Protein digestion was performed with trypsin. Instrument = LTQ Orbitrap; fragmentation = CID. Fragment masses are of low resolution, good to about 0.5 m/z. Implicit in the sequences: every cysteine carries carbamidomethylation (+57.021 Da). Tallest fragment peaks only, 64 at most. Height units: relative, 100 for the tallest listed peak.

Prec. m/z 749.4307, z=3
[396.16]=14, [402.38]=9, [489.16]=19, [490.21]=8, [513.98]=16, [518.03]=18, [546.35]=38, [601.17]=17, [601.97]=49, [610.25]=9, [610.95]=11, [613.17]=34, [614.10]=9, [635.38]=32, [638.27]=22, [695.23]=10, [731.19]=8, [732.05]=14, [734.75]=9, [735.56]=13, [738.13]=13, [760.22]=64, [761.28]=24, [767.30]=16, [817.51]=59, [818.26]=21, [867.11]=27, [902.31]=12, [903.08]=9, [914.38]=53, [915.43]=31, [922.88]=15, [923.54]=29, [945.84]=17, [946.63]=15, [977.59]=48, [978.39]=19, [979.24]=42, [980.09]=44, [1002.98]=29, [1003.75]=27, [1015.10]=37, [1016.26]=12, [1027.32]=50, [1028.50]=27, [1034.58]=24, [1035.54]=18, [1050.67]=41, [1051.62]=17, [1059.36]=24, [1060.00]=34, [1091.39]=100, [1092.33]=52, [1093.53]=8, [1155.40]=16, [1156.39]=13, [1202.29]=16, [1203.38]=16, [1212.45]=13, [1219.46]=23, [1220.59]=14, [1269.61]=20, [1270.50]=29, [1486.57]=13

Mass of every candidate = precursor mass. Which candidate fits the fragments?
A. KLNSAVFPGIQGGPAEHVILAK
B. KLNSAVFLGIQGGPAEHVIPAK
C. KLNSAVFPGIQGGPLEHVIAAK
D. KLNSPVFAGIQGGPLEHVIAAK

Result: C, KLNSAVFPGIQGGPLEHVIAAK. Number of matched b and y ions: 27 for A, 14 for B, 32 for C and 28 for D.

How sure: 99%
Peak labels:
- y6, 638.27
- y7, 767.30
- y9, 977.59
- y9^2, 489.16
- y10, 1034.58
- y11, 1091.39
- y11^2, 546.35
- y12, 1219.46
- y12^2, 610.25
- y14^2, 695.23
- y15, 1486.57
- y16^2, 817.51
- y17^2, 867.11
- y18^2, 902.31
- y18^3, 601.97
- y19^2, 945.84
- y20^2, 1002.98
- y21^2, 1060.00
- b6, 613.17
- b7, 760.22
- b9, 914.38
- b10, 1027.32
- b11, 1155.40
- b12, 1212.45
- b13, 1269.61
- b13^2, 635.38
- b18^2, 922.88
- b19^2, 979.24
- b20^2, 1015.10
- b21^2, 1050.67
- b5 or b10^2, 513.98
- b6 13C, 614.10
- b7 13C, 761.28
- b9 13C, 915.43
- b10 13C, 1028.50
- y10 13C, 1035.54
- y11 13C, 1092.33
- b11 13C, 1156.39
- y12 13C, 1220.59